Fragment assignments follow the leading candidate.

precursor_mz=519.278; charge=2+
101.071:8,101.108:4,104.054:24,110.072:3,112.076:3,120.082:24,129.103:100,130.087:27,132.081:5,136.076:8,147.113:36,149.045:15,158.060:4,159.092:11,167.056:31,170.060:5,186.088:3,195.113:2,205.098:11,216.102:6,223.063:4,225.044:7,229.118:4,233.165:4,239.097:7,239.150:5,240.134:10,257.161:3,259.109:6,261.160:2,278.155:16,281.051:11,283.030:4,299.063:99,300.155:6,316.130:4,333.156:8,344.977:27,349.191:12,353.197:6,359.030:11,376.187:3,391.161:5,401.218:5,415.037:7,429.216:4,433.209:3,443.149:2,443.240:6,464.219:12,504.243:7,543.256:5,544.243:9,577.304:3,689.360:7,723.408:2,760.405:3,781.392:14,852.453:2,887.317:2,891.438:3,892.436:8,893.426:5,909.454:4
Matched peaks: 147.113 y1 | 278.155 y2 | 349.191 y3 | 464.219 y4 | 577.304 y5 | 781.392 y7 | 909.454 y8 | 257.161 b2 | 689.360 b6 | 760.405 b7 | 891.438 b8 | 129.103 y1-H2O | 130.087 y1-NH3 | 892.436 y8-NH3 | 239.150 b2-H2O | 240.134 b2-NH3 | 443.240 b4-H2O | 101.108 a1 | 300.155 int IDA | 333.156 int QGF | 376.187 int FID | 433.209 int GFID | 101.071 imm(Q) | 104.054 imm(M) | 120.082 imm(F)
Peptide matches:
1) KQGFIDAMK, probability 0.99
PTMs: none; Explained intensity: 49%; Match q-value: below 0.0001; Precursor neutral mass: 1036.541 Da; Order not fixed by the main ion series: G3-F4

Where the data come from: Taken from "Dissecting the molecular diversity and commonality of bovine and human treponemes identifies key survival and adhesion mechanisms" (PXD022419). Sample details: material: cell pellet. Proteins were digested with trypsin. Spectra from Q Exactive.